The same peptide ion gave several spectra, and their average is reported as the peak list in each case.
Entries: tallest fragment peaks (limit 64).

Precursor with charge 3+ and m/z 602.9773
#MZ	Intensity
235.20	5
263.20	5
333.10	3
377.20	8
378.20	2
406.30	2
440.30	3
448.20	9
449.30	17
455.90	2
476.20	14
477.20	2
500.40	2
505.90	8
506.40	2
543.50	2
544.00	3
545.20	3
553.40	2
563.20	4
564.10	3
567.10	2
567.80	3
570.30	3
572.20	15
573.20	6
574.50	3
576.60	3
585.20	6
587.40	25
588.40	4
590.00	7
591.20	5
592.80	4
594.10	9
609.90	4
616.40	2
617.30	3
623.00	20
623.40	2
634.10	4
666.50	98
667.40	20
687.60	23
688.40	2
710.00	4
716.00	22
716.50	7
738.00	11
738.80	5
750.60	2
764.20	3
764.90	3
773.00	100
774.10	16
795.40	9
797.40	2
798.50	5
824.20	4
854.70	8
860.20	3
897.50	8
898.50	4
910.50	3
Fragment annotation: 773.00 y14^2 | 666.50 y12^2 | 587.40 y10^2 | 716.00 y13^2 | 623.00 y11^2 | 449.30 y8^2 | 476.20 b4 | 448.20 a4 | 377.20 b3 | 505.90 y9^2 | 854.70 y15^2 | 897.50 y8 | 263.20 b2 | 235.20 a2 | 563.20 b5 | 898.50 y8 M+1 | 910.50 b8 | 477.20 b4 M+1 | 500.40 y5 | 797.40 b7 | 378.20 b3 M+1
Candidate: VYNVSAYLPYHPAGQK
Match confidence: secure
Modified residues: none
Calculated mass: 1805.9101 Da
Intensity explained: 62%
Bonds covered: 9 of 15
From protein: Uncharacterized protein C1F12.10c (SPAC1F12.10c, Q10352)
Position in protein: 96-111
Residues the ladder does not order: P9-H11, P12-K16

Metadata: Sampled organism(s): Schizosaccharomyces pombe. The fragments were produced by CID. Low-resolution MS/MS; allow 0.5 m/z on fragment masses.